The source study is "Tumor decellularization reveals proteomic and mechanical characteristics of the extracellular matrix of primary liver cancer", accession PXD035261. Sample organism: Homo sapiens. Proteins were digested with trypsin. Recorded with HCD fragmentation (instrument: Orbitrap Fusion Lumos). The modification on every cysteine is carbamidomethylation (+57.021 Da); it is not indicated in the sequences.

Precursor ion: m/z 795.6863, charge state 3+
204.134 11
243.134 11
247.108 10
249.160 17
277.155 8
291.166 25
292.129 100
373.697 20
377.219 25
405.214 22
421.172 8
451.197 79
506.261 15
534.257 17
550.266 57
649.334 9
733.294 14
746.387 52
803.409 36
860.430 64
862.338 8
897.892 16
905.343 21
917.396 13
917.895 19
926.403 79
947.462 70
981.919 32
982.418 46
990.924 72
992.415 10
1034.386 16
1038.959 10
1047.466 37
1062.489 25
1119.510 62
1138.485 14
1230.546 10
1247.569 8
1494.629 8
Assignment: AGYLEGGKDSCQGDSGGPVVCSGK, almost certain, 99%
Formula: C96H153N29O38S2; Mass error: -0.1 ppm; Bond coverage: 17 of 23; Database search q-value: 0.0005; Source protein: Serine protease 1 (PRSS1, P00760); Neutral mass: 2384.037 Da
Ions assigned: y(2) 204.13, int LE 243.13, int YL-28 249.16, int YL 277.16, y(3) 291.17, b(3) 292.13, y(7)^2 373.70, a(4) 377.22, b(4) 405.21, y(4) 451.20, a(5) 506.26, b(5) 534.26, y(5) 550.27, y(6) 649.33, y(7) 746.39, y(8) 803.41, y(9) 860.43, y(18)^2 897.89, y(19)-18^2 917.40, y(19)-17^2 917.90, y(19)^2 926.40, y(10) 947.46, y(20)-18^2 981.92, y(20)-17^2 982.42, y(20)^2 990.92, y(21)^2 1047.47, y(11) 1062.49, y(12) 1119.51, b(11) 1138.49, y(13)-17 1230.55, y(13) 1247.57, y(15) 1494.63